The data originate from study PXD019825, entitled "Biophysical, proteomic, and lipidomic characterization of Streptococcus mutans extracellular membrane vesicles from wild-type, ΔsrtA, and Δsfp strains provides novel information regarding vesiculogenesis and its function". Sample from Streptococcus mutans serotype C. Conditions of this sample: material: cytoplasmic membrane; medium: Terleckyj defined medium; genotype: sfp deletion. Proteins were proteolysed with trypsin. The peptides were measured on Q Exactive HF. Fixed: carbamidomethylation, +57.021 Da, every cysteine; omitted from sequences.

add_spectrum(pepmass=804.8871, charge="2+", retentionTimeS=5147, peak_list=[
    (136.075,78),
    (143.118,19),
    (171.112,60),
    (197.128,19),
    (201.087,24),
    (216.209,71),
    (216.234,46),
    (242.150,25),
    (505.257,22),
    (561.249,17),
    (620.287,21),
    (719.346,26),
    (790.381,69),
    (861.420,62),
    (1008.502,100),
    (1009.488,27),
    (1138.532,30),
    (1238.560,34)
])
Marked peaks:
ion	m/z
y4	505.257
y5	620.287
y6	719.346
y7	790.381
y8	861.420
y9	1008.502
y11	1238.560
b2	171.112
b3	242.150
a2	143.118
internal AE	201.087
Candidates: {"GLAETEFAAVDQAMR": "firm"}
Formula: C68H109N19O24S
Share of listed intensity explained: 62%
Cleavages seen: 9 of 14
Source protein: Glycerate kinase (IGS65_002070, A0AAX1K4J1)
Protein's organism: Streptococcus mutans
Residues whose order the peaks leave open: G1-L2, T5-E6, Q12-R15